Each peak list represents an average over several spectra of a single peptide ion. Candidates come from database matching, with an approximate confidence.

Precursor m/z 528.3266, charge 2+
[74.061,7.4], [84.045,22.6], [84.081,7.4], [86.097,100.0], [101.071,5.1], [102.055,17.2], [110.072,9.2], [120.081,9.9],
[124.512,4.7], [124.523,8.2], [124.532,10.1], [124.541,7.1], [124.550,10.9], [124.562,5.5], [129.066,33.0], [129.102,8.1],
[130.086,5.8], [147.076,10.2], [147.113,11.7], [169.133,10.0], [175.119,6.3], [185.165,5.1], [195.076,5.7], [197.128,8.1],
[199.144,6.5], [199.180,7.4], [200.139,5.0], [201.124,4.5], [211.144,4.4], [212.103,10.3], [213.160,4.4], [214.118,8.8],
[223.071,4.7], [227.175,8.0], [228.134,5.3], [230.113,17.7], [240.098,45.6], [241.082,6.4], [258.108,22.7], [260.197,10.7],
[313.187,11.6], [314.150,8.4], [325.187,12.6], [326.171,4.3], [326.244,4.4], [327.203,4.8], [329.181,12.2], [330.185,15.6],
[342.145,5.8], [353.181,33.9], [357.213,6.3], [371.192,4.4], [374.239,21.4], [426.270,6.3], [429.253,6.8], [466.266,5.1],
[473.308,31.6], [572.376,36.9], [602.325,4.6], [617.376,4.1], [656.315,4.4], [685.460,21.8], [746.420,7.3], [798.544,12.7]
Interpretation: AEGLLVTKPK (0.85) or AGELLVTKPK (0.10)
The order of two neighbouring residues is in doubt.
Modified residues: none
Monoisotopic mass: 1054.6386 Da
Protein: Leu/Ile/Val-binding protein (livJ, P0AD96)
Position in protein: 264-273
Organism: Escherichia coli
Order not shown by the fragments: A1-G3, T7-P9
Peak labels (first sequence):
86.097 → Imm-L/I
240.098 → b3-18
572.376 → y5
353.181 → b4-18
473.308 → y4
258.108 → b3
84.045 → Imm-E-18
685.460 → y6
230.113 → a3
102.055 → Imm-E
798.544 → y7
147.113 → y1
129.102 → y1-18
227.175 → internal LL
74.061 → Imm-T
199.180 → internal LL-28
84.081 → Imm-K-17
426.270 → internal VTKP
130.086 → y1-17
466.266 → b5-18
185.165 → internal LV-28
327.203 → internal TKP
201.124 → internal VT
326.244 → internal LLV
371.192 → b4
213.160 → internal LV

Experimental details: Source species: Escherichia coli. Ions fragmented via HCD.